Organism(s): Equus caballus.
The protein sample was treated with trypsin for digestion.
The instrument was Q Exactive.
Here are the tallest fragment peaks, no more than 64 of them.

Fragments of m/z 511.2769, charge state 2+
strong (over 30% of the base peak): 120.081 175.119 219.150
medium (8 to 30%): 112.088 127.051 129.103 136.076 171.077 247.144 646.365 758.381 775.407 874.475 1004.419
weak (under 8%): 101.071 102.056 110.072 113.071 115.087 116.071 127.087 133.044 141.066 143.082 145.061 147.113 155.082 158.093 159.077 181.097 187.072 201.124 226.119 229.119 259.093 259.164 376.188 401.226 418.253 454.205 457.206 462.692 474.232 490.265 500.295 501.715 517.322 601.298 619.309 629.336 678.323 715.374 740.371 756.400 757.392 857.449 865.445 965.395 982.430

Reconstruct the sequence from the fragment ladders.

The neutral mass is 1020.539 Da for the 2+ precursor at m/z 511.2769.

y series, reading in from the C-terminus, initial value water plus a proton (19.018):
y1 175.119: +156.101 = R
y3 418.253: +243.134 = a gap, perhaps D + K, or R + S
y4 517.322: +99.069 = V
y5 646.365: +129.043 = E
y6 775.407: +129.042 = E
y7 874.475: +99.068 = V
Difference between MH+ and the last y ion: 147.07 = F

b ladder from the N-terminus, baseline proton = 1.007:
b2 247.144: +246.137 = a gap, perhaps F + V
b3 376.188: +129.044 = E

These steps get as far as FVEEV<243.134>R, leaving the gaps open.

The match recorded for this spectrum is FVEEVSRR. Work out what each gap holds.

Gap 243.134 -> SR (243.133)
The peptide's calculated mass is 1020.535 Da.

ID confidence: 99%
Marked peaks:
120.081 → imm. F
219.150 → a2
175.119 → y1
758.381 → y6-NH3
775.407 → y6
247.144 → b2
646.365 → y5
112.088 → imm. R-NH3
874.475 → y7
102.056 → imm. E
629.336 → y5-NH3
259.164 → y4^2+
158.093 → y1-NH3
401.226 → y3-NH3
517.322 → y4
500.295 → y4-NH3
201.124 → int(VE-CO)
857.449 → y7-NH3
259.093 → int(EE)
229.119 → int(VE)
376.188 → b3
757.392 → y6-H2O
418.253 → y3